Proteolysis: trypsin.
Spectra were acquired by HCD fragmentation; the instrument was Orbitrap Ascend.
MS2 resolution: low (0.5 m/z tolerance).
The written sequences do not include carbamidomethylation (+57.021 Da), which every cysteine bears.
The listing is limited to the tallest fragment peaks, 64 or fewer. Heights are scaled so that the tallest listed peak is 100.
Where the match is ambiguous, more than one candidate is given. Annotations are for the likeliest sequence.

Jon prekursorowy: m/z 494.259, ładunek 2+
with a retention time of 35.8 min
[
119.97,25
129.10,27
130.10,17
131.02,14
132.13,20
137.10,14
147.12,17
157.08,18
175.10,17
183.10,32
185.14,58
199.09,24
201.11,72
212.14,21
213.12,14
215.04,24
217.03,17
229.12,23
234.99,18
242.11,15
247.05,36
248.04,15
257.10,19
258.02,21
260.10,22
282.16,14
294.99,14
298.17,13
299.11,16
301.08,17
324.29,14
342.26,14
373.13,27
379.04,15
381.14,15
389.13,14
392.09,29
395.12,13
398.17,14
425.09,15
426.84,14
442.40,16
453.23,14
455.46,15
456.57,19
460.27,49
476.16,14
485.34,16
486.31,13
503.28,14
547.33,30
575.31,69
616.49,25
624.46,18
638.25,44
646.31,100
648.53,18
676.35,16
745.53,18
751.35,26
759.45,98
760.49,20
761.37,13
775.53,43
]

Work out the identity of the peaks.
imm(F) at 119.97 | y1 at 185.14 | a2 at 201.11 | b2 at 229.12 | b3 at 342.26 | y3 at 460.27 | precursor-H2O(2+) at 485.34 | y4 at 575.31 | y5 at 646.31 | y6 at 759.45 | y6+i at 760.49

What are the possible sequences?
EVLADFQR[Label:13C(6)15N(4)] - almost certain

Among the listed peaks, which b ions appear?
b2 and b3.

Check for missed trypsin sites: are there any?
None present.

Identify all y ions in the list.
y1, y3, y4, y5 and y6.